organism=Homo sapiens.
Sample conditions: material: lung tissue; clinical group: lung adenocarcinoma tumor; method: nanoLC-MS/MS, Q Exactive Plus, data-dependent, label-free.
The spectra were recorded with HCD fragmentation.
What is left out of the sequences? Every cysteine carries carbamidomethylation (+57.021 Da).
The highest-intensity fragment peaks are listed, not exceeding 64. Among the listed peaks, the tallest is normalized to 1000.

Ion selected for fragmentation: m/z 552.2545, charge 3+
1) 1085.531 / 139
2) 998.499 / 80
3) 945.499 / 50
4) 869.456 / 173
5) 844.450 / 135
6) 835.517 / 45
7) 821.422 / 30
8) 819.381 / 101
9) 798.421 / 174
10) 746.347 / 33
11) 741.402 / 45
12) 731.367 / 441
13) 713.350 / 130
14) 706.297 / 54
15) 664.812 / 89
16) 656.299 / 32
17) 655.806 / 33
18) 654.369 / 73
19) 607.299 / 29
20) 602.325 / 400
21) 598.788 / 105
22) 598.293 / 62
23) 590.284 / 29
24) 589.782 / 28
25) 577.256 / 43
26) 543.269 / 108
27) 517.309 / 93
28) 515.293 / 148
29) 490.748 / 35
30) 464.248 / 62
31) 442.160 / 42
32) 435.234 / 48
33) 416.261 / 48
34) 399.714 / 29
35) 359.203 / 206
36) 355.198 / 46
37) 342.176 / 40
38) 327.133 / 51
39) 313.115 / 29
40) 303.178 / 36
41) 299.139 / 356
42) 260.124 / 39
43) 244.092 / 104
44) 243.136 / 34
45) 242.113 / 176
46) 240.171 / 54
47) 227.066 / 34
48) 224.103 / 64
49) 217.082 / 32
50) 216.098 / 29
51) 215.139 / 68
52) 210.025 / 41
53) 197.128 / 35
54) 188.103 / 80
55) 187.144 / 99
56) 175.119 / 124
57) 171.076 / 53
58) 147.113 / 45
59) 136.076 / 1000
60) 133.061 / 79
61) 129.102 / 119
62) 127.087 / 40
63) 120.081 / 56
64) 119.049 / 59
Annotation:
175.12  y1 +R
303.18  y2 +Q
416.26  y3 +I
517.31  y4 +T
654.37  y5 +H
741.40  y6 +S
798.42  y7 +G
399.71  y7++
869.46  y8 +A
435.23  y8++
998.50  y9 +E
1085.53  y10 +S
543.27  y10++
607.30  y11++ +Q
664.81  y12++ +N[Deamidated]
746.35  y13++ +Y
327.13  b2 +YY
442.16  b3 +N[Deamidated]
490.75  y9-H2O++
598.29  y11-H2O++
598.79  y11-NH3++
655.81  y12-H2O++
656.30  y12-NH3++
299.14  a2
187.14  int TI-CO
188.10  int QS-CO
197.13  int TI-H2O
215.14  int TI
216.10  int QS
217.08  int SE
244.09  int N[Deamidated]Q
136.08  imm(Y)
Proposed sequence: YYN[Deamidated]QSEAGSHTIQR
Estimated confidence: 0.99
Not ruled out: none close
Molecular formula: C70H103N21O26
Theoretical neutral mass: 1653.7383 Da
Observed mass: 1653.742 Da